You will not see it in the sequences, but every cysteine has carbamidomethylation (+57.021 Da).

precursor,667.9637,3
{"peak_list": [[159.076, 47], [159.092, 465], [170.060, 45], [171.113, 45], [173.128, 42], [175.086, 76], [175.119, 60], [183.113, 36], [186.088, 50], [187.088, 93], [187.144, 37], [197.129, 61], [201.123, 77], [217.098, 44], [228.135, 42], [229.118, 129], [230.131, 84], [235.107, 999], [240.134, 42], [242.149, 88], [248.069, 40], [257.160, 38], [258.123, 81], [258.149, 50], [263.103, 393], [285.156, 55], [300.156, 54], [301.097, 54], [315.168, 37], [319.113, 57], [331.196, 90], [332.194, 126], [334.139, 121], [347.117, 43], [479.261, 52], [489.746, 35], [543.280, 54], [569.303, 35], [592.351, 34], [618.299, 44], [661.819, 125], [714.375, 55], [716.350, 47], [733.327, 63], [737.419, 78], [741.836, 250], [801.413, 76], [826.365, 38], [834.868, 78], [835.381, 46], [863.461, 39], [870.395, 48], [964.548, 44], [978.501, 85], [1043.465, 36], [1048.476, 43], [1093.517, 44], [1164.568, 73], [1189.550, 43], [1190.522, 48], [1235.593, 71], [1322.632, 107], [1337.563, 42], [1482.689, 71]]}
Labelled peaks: 332.194 y3, 479.261 y4, 240.134 y4++, 592.351 y5, 863.461 y7, 978.501 y8, 489.746 y8++, 1093.517 y9, 1164.568 y10, 1235.593 y11, 618.299 y11++, 1322.632 y12, 661.819 y12++, 1482.689 y13, 741.836 y13++, 834.868 y14++, 870.395 y15++, 263.103 b2, 334.139 b3, 257.160 y2-H2O, 258.149 y2-NH3, 315.168 y3-NH3, 733.327 y13-NH3++, 826.365 y14-NH3++, 235.107 a2, 159.076 SA internal, 186.088 GQ internal, 201.123 DL-CO internal, 229.118 DL internal, 230.131 AW-CO internal, 248.069 CS internal, 258.123 AW internal, 347.117 WC internal, 159.092 immonium W
Ranked matches:
1) DFAWCSAADDRDLFGQK, firm
Modifications: only the fixed ones
Chemical formula: C87H124N24O29S
Calculated monoisotopic mass: 2000.8687 Da
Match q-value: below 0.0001
Order not shown by the fragments: D1-F2, R11-D12, G15-K17

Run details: Species of origin: Cupriavidus metallidurans CH34. Peptides were generated by digestion with trypsin. Instrument: Orbitrap Exploris 480 (fragmentation by HCD).